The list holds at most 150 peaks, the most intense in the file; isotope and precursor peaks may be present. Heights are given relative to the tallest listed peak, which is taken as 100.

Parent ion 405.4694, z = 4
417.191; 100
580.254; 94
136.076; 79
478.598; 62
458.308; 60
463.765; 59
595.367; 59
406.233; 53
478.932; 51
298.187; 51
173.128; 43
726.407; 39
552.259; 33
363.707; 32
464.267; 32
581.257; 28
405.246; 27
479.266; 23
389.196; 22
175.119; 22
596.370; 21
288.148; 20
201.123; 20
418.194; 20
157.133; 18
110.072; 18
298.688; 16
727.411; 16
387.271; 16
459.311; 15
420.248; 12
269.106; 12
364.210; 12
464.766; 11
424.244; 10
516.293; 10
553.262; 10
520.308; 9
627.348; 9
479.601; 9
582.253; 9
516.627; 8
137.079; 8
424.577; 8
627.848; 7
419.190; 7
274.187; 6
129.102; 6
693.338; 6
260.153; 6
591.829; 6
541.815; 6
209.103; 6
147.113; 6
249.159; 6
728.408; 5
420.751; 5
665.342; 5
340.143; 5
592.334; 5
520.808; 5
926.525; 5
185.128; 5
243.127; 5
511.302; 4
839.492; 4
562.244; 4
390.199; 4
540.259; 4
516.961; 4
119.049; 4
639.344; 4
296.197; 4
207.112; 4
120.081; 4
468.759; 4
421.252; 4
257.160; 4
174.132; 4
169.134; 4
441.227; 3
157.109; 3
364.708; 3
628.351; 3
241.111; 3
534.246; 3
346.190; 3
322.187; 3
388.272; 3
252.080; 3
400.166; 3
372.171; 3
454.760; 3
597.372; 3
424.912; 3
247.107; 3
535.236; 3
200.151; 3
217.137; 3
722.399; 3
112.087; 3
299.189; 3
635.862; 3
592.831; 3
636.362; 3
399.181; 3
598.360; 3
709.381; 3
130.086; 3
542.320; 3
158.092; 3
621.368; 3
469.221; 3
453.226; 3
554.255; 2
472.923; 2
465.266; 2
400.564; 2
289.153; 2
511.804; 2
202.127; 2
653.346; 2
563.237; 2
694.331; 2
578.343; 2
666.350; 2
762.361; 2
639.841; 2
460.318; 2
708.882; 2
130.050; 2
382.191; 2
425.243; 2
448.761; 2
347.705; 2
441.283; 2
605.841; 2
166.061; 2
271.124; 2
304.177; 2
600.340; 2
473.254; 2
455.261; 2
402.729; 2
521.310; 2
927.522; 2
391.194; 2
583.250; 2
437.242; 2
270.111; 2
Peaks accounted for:
mz,ion
175.119,y1+ +R
274.187,y2+ +V
387.271,y3+ +I
458.308,y4+ +A
595.367,y5+ +H
298.187,y5++
726.407,y6+ +M
363.707,y6++
839.492,y7+ +L
420.248,y7++
926.525,y8+ +S
463.765,y8++
520.308,y9++ +L
288.148,b2+ +RM
417.191,b3+ +E
580.254,b4+ +Y
693.338,b5+ +L
157.109,y1-H2O+
158.092,y1-NH3+
257.160,y2-NH3+
441.283,y4-NH3+
578.343,y5-NH3+
709.381,y6-NH3+
454.760,y8-H2O++
511.302,y9-H2O++
271.124,b2-NH3+
399.181,b3-H2O+
400.166,b3-NH3+
562.244,b4-H2O+
762.361,b6-H2O+
260.153,a2+
389.196,a3+
552.259,a4+
665.342,a5+
157.133,AI-CO internal
173.128,LS-CO internal
185.128,AI internal
201.123,LS internal
209.103,HA internal
241.111,MH-CO internal
269.106,MH internal
322.187,HAI internal
340.143,MHA internal
382.191,LMH internal
421.252,HAIV internal
453.226,LMHA internal
469.221,SLMH internal
110.072,H immonium
112.087,R-NH3 immonium
136.076,Y immonium
137.079,Y immonium isotope
174.132,LS-CO internal isotope
202.127,LS internal isotope
270.111,MH internal isotope
289.153,b2+ isotope
298.688,y5++ isotope
299.189,y5++ 2nd isotope
364.210,y6++ isotope
388.272,y3+ isotope
390.199,a3+ isotope
418.194,b3+ isotope
420.751,y7++ isotope
455.261,y8-H2O++ isotope
459.311,y4+ isotope
460.318,y4+ 2nd isotope
464.267,y8++ isotope
464.766,y8++ 2nd isotope
465.266,y8++ 3rd isotope
511.804,y9-H2O++ isotope
520.808,y9++ isotope
521.310,y9++ 2nd isotope
553.262,a4+ isotope
581.257,b4+ isotope
596.370,y5+ isotope
597.372,y5+ 2nd isotope
666.350,a5+ isotope
727.411,y6+ isotope
728.408,y6+ 2nd isotope
927.522,y8+ isotope
Best hit: RMEYLSLMHAIVR (99%)
Elemental formula: C71H119N21O18S2
Calculated mass: 1617.8483 Da
Mass error: +0.1 ppm
Matched intensity: 71%
Bond coverage: 11 of 12
Species: Homo sapiens
Order taken from the database: R1-M2

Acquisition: The sample derives from Homo sapiens. The peptide ions were fragmented by HCD.